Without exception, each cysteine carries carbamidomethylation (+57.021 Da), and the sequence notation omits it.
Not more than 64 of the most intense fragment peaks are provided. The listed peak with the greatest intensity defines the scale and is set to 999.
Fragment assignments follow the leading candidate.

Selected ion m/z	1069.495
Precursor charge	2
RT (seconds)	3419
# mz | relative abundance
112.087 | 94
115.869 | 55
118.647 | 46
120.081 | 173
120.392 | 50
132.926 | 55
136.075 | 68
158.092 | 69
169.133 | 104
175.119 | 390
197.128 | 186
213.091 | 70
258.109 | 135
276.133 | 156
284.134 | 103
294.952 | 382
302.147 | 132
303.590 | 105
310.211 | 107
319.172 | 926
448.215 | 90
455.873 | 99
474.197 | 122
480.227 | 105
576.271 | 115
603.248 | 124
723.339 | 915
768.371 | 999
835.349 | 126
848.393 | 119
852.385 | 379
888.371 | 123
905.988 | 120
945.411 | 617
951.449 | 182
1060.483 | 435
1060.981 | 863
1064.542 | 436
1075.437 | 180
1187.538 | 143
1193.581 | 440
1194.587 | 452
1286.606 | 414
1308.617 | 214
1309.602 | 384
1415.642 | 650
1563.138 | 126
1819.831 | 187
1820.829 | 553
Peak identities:
| m/z | ion |
|---|---|
| 175.119 | y1 +R |
| 319.172 | y3 +GS |
| 448.215 | y4 +E |
| 576.271 | y5 +Q |
| 723.339 | y6 +F |
| 852.385 | y7 +E |
| 951.449 | y8 +V |
| 1064.542 | y9 +L |
| 1193.581 | y10 +E |
| 1308.617 | y11 +D |
| 768.371 | y13(2+) +AR |
| 474.197 | b4 |
| 603.248 | b5 +E |
| 945.411 | b8 +ARD |
| 1187.538 | b10 +EL |
| 1286.606 | b11 +V |
| 1415.642 | b12 +E |
| 1819.831 | b15 +FQE |
| 158.092 | y1-17 |
| 302.147 | y3-17 |
| 835.349 | y7-17 |
| 1060.483 | precursor-18(2+) |
| 1060.981 | precursor-17(2+) |
| 258.109 | QE internal |
| 276.133 | FQ internal |
| 112.087 | Imm-R-17 |
| 120.081 | Imm-F |
| 1194.587 | y10 iso1 |
Sequence: [-17.0265]-QSFQEARDELVEFQEGSR
Probability: 99%
Chemical formula: C91H136N26O34
Theoretical neutral mass: 2136.9712 Da
Explained intensity: 76%
Protein match: Nuclear distribution protein nudE-like 1 (NDEL1, Q9GZM8)
Residues: 28-45
Protein's organism: Homo sapiens
Measured neutral mass: 2136.975 Da

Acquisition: Sample: Homo sapiens. The proteins underwent trypsin digestion. Fragmentation method: HCD.